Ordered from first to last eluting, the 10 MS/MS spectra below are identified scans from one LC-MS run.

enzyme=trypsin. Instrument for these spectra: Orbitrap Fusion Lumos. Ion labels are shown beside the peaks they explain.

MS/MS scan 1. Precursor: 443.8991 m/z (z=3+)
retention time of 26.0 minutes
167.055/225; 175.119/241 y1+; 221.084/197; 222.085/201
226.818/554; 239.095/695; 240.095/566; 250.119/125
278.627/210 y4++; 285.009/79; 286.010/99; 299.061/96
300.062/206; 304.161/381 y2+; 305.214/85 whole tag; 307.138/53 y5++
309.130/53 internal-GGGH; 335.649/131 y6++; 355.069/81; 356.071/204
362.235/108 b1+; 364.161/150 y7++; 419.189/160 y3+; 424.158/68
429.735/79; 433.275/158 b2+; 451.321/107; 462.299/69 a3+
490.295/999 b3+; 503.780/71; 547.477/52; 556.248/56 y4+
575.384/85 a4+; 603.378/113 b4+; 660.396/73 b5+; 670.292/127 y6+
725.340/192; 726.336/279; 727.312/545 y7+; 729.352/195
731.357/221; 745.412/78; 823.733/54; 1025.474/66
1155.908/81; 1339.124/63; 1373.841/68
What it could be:
#1 [+304.2071]-GAGLGGGHDER	99%
Theoretical neutral mass: 1328.6758 Da
Precursor neutral mass: 1328.675 Da

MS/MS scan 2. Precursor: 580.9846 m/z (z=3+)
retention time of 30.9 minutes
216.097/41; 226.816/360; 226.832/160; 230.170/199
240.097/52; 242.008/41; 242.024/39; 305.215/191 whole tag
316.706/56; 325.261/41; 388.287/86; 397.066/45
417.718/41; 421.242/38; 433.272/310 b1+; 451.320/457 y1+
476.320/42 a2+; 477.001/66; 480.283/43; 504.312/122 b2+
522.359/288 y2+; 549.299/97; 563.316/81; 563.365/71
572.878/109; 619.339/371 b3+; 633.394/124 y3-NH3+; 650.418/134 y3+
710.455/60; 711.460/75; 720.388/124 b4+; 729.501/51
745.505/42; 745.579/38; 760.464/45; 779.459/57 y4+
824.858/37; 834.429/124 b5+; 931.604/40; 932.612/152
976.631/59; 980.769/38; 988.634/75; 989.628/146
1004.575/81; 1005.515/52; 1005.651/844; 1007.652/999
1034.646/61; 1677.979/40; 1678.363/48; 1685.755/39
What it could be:
#1 [+304.2071]-QADTNQEQAK[+304.2071]	99%
Theoretical neutral mass: 1739.9299 Da
Precursor neutral mass: 1739.932 Da

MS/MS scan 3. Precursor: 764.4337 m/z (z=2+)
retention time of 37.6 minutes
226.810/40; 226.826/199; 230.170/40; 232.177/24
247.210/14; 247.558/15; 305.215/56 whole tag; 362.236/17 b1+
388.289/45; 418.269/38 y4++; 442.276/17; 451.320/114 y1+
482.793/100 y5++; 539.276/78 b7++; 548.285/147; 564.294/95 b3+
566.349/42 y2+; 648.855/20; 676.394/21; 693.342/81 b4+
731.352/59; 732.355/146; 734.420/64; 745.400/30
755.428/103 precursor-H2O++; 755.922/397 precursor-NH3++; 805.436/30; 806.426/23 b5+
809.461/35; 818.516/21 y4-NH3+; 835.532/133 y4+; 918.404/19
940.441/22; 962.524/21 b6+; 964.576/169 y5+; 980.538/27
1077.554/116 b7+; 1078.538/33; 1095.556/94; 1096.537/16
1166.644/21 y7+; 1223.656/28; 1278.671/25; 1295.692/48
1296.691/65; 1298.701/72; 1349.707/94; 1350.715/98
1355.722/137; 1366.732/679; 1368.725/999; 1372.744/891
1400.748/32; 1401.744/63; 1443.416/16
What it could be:
#1 [+304.2071]-GSDELRDK[+304.2071]	99%
Theoretical neutral mass: 1526.8550 Da
Precursor neutral mass: 1526.853 Da

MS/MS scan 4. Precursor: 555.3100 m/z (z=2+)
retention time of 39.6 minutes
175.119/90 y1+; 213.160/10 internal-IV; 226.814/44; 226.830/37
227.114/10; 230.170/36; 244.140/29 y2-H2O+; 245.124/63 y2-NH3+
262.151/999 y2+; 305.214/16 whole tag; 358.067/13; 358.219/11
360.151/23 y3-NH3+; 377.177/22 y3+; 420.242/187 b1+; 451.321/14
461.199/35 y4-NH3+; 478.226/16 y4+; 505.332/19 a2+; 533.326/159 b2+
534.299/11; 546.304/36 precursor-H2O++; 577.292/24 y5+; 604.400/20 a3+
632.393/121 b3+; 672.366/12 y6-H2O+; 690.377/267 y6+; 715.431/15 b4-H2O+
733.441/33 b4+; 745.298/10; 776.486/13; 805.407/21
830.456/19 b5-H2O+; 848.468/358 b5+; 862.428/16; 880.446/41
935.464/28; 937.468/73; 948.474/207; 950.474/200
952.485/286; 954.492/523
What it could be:
#1 [+304.2071]-DIVTDSR	99%
Theoretical neutral mass: 1108.6049 Da
Precursor neutral mass: 1108.605 Da

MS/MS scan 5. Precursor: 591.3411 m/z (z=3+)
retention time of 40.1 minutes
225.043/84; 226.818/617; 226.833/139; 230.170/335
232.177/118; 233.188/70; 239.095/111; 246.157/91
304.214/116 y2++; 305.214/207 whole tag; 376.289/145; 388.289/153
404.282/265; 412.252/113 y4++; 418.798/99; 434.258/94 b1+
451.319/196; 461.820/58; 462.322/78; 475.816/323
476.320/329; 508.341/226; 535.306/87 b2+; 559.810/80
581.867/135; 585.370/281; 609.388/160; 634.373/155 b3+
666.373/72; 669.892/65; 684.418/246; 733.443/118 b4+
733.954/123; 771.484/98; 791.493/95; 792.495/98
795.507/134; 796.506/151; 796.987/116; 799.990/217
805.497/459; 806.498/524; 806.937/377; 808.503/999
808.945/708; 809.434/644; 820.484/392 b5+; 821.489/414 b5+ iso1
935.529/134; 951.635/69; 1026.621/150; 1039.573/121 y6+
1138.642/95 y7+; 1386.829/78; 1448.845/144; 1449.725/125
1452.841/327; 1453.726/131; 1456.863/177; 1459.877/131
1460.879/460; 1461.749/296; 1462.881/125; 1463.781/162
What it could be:
#1 [+304.2071]-ETVVSESEK[+304.2071]R	90%
Theoretical neutral mass: 1770.9973 Da
Precursor neutral mass: 1771.001 Da

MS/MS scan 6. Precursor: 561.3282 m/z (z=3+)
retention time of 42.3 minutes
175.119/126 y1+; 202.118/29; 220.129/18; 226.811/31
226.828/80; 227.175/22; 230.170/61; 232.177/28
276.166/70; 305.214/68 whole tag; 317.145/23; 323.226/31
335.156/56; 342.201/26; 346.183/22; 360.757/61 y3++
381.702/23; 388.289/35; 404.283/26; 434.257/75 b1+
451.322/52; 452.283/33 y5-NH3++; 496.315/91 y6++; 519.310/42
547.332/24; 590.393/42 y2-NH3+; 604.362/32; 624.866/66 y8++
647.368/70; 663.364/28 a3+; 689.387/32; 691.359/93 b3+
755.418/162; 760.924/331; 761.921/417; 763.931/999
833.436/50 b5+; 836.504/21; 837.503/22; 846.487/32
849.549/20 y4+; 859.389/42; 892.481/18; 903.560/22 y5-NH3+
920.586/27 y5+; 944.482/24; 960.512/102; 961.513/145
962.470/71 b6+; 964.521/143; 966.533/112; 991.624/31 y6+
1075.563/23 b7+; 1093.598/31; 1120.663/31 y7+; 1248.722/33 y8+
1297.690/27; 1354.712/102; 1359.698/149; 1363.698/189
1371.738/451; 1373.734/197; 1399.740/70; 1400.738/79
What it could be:
#1 [+304.2071]-EQEAAELK[+304.2071]R	99%
Theoretical neutral mass: 1680.9656 Da
Precursor neutral mass: 1680.963 Da

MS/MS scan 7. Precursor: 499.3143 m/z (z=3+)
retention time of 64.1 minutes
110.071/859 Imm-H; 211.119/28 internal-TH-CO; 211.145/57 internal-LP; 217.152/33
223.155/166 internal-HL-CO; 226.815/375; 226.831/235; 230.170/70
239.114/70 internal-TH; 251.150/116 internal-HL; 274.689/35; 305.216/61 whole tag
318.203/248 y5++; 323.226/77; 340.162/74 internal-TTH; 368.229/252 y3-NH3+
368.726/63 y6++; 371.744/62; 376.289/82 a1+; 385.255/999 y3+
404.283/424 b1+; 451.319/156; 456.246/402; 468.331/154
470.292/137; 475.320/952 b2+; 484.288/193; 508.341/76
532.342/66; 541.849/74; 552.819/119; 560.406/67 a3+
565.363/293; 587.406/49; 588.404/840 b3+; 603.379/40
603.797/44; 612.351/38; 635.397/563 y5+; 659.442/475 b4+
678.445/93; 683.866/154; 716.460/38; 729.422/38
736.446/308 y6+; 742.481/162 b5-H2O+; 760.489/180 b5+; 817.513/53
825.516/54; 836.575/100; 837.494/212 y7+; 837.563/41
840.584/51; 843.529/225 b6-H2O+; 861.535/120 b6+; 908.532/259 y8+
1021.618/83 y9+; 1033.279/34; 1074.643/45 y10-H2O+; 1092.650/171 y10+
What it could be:
#1 [+304.2071]-VALATTHLPLR	99%
Theoretical neutral mass: 1494.9207 Da
Precursor neutral mass: 1494.921 Da

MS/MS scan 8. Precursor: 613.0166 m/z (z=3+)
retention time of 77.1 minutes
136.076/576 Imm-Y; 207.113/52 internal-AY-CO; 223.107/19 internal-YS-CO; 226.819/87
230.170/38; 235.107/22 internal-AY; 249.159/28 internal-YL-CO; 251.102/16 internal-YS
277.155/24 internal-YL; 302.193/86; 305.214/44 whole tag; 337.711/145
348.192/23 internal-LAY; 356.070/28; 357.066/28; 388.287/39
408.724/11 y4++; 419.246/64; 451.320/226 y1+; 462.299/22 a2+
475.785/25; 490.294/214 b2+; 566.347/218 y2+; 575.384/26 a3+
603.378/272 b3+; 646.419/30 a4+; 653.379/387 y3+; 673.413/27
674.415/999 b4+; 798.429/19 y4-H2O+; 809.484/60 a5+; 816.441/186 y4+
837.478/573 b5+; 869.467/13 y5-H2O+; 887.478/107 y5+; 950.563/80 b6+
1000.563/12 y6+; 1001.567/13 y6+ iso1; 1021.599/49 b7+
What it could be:
#1 [+304.2071]-NALAYLAYSDK[+304.2071]	99%
Theoretical neutral mass: 1836.0278 Da
Precursor neutral mass: 1836.028 Da

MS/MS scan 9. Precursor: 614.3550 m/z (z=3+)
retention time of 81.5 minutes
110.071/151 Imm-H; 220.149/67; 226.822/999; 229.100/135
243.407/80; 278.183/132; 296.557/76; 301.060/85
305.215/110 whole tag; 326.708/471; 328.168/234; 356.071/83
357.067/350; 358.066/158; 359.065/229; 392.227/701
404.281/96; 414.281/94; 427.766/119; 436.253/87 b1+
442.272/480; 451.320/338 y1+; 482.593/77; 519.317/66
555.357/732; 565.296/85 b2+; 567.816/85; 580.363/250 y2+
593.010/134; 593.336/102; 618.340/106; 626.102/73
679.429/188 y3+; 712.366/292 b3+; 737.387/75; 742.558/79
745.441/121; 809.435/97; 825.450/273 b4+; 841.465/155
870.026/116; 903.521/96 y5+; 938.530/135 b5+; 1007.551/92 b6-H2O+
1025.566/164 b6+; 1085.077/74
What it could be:
#1 [+304.2071]-MEFILSHVEK[+304.2071]	99%
Theoretical neutral mass: 1840.0414 Da
Precursor neutral mass: 1840.043 Da

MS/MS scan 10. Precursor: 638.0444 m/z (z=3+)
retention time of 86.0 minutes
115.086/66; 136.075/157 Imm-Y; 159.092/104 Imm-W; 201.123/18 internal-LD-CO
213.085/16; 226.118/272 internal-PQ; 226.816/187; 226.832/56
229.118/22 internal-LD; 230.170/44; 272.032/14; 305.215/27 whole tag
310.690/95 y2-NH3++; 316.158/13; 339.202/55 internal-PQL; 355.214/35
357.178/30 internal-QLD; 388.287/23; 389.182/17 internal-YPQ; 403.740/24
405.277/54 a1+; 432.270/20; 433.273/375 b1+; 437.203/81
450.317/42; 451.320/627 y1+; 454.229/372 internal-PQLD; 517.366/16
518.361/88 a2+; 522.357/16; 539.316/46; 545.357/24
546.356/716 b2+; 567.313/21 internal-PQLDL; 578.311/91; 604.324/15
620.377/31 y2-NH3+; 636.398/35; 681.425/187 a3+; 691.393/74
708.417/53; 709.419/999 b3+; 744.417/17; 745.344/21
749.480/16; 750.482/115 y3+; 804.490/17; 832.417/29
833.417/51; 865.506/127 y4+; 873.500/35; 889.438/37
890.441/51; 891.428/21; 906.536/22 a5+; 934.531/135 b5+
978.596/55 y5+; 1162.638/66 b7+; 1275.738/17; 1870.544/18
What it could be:
#1 [+304.2071]-QLYPQLDLWK[+304.2071]	99%
Theoretical neutral mass: 1911.1115 Da
Precursor neutral mass: 1911.111 Da